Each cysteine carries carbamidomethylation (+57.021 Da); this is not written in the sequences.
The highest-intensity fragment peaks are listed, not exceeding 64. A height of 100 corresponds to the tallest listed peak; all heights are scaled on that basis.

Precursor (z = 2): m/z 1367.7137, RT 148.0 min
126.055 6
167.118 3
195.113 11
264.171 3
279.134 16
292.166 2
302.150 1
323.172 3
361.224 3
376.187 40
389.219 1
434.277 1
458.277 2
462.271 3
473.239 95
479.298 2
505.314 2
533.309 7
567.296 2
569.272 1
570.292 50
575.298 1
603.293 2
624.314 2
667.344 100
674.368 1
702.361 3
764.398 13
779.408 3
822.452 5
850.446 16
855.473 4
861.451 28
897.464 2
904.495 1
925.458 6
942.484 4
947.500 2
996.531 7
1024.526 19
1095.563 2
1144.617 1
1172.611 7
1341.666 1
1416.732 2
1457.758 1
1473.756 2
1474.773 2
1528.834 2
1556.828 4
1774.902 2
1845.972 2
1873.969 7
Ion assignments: y2 (279.134) | y3 (376.187) | y4 (473.239) | y5 (570.292) | y6 (667.344) | y7 (764.398) | y8 (861.451) | b6 (569.272) | b8 (779.408) | b9 (850.446) | b10 (947.500) | b12 (1172.611) | b14 (1416.732) | b15 (1473.756) | b18 (1774.902) | b19 (1873.969) | a9 (822.452) | a12 (1144.617) | a19 (1845.972) | internal PP-28 (167.118) | internal PP (195.113) | internal PPP (292.166) | internal PFG (302.150) | internal PPQ (323.172) | internal PPPP (389.219) | internal PPGPL (462.271) | internal PPGPLA (533.309) | internal PPQPF (567.296) | internal PFGPGF (603.293) | internal PPQPFG (624.314)
Likeliest peptide: GPYPPGPLAPPQPFGPGFVPPPPPPPY 99%
PTMs: none; Elemental formula: C138H188N28O31; Explained intensity: 85%; Cleavages seen: 15 of 26; Organism: Homo sapiens

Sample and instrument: The sample analysed here came from Homo sapiens. Recorded for this sample: material: stimulated saliva; extract: LysC and trypsin digest; method: nano-LC C18 reversed phase, Q Exactive HF, top12 DDA HCD. Fragmentation used: HCD.